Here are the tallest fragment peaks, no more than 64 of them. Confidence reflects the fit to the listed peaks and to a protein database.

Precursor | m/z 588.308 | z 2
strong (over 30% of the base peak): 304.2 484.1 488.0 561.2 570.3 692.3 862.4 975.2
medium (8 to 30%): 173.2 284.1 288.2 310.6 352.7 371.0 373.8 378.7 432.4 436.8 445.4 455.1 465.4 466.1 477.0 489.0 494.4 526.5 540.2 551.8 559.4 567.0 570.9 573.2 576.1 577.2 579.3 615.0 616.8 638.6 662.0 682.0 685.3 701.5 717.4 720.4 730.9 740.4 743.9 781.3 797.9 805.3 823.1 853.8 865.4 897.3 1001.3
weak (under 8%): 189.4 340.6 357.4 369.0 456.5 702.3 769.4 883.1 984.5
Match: SLLGIMEQER, 0.99
PTMs: none; Chemical formula: C49H86N14O17S; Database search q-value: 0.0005; From protein: Uncharacterized protein (C8U37_10148, A0A2T5IQX6); Residues: 201-210; Protein's organism: Trichococcus patagoniensis; Observed mass: 1174.601 Da; Order taken from the database: S1-L2, E7-Q8
Marked peaks:
a2	173.2
y2	304.2
b4	371.0
b5	484.1
y8 2+	488.0
y4	561.2
precursor-H2O 2+	579.3
y5	692.3
y6	805.3
y7	862.4
y8	975.2
b9-NH3	984.5
b9	1001.3

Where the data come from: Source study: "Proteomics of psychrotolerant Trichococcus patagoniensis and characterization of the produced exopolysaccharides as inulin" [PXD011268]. The origin of the sample is Trichococcus patagoniensis. Recorded for this sample: strain: DSM 18806T; material: cells; treatment: growth at 30 °C; extract: French press lysate, in-gel tryptic digest; fraction: gel slice c. Digestion enzyme: trypsin. Note that the data were acquired on LTQ Orbitrap with CID fragmentation. Fragment masses are of low resolution, good to about 0.5 m/z.